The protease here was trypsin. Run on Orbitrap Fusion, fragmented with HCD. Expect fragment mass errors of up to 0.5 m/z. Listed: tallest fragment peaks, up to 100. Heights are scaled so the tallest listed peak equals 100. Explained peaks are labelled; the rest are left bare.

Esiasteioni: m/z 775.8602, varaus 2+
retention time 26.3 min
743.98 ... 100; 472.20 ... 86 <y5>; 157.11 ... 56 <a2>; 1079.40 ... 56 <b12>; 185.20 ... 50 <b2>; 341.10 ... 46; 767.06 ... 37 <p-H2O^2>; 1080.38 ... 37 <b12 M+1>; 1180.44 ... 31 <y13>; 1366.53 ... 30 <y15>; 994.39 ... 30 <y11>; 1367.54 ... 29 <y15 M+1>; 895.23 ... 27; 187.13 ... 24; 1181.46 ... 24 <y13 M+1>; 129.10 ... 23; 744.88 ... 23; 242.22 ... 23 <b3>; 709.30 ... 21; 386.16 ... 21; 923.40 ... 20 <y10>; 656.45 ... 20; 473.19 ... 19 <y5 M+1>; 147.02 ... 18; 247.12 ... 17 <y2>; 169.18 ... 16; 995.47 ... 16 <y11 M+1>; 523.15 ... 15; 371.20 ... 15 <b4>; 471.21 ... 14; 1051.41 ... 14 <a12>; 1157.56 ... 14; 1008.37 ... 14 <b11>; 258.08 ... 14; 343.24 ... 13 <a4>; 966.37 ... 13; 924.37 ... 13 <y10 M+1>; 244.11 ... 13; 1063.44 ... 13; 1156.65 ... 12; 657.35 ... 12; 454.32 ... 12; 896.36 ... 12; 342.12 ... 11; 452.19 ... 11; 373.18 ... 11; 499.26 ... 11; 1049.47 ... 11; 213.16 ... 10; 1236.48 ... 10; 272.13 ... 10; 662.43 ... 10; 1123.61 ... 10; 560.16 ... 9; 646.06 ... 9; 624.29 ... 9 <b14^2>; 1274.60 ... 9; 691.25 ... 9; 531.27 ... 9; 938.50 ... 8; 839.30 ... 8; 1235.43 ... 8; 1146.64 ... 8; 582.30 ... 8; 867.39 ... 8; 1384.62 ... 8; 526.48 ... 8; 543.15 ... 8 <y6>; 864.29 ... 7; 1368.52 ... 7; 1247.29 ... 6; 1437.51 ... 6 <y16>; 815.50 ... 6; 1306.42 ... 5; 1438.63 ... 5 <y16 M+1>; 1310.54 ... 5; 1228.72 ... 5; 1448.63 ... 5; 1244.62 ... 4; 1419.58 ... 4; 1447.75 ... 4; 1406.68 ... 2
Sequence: LAGEGEAGEHGAPAGDL
Certainty: firm
Modifications: none | Chemical formula: C64H99N19O26 | Backbone bonds with an ion: 10 of 16 | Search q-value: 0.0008 | Termini: one end was not made by the enzyme | Order not fixed by the main ion series: G5-E6, G8-G11, P13-A14, D16-L17